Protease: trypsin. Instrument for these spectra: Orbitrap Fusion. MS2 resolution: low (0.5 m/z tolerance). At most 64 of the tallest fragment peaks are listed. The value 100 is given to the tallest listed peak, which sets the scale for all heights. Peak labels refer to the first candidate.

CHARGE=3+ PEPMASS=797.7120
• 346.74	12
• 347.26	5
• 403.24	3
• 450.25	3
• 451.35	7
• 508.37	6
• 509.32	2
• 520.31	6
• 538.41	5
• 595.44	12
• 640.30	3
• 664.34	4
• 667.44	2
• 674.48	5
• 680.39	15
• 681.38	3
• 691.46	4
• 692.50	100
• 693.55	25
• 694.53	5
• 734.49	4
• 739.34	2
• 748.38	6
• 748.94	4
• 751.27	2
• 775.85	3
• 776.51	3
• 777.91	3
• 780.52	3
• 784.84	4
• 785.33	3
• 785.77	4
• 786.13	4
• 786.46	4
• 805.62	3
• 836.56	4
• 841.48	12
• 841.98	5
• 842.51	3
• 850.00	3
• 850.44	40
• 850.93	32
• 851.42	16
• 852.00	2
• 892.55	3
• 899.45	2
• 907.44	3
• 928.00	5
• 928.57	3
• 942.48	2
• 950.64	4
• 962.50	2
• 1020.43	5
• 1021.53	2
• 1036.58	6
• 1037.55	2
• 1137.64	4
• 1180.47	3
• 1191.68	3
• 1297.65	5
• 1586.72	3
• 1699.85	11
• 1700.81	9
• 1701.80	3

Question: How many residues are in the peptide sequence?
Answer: Length: 16 residues.

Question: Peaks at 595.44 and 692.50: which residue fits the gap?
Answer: They sit 97.06 apart, and that matches proline (P) (residue mass 97.05).

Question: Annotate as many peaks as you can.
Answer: y4++ 346.74 | y1 451.35 | y2 508.37 | y2 iso1 509.32 | b2 520.31 | y3 595.44 | b9-H2O++ 640.30 | y4-H2O 674.48 | b3 680.39 | b3 iso1 681.38 | y4 692.50 | y4 iso1 693.55 | b11-H2O++ 784.84 | y5 805.62 | b12-H2O++ 841.48 | b12++ 850.44 | b5 892.55 | b14++ 942.48 | b7 1036.58 | b7 iso1 1037.55 | b8 1137.64 | b9 1297.65 | b11 1586.72 | b12 1699.85 | b12 iso1 1700.81

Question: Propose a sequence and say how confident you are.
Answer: [TMTpro]-SQC[Carbamidomethyl]PDGSTC[Carbamidomethyl]C[Carbamidomethyl]ELPSGK[TMTpro] (near certain, 99%)

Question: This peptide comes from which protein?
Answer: Progranulin (GRN, F7HAN1), residues 213 to 228 (shared; other genes: 1).

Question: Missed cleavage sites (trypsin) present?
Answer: No, none.